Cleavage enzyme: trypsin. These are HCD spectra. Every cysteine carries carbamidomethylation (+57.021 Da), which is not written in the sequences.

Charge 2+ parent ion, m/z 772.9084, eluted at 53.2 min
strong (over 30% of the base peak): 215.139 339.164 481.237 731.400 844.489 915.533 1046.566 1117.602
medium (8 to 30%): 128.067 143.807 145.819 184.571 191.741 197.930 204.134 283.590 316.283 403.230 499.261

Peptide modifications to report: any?
No, there is none to report.

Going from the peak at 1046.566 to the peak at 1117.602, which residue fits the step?
Delta = 71.036; match: alanine (A) (residue mass 71.037).

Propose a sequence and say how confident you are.
EINAAMALTNLAQGK (secure)

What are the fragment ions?
204.134 y2 | 215.139 a2 | 339.164 b3-H2O | 403.230 y4 | 481.237 b5-H2O | 731.400 y7 | 844.489 y8 | 915.533 y9 | 1046.566 y10 | 1117.602 y11

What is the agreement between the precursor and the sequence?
-0.4 ppm, based on a calculated m/z of 772.9087.

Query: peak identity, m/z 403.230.
m/z 403.230 corresponds to y4, i.e. the last 4 residues (AQGK), charge 1+.

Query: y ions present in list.
y2, y4, y7, y8, y9, y10 and y11.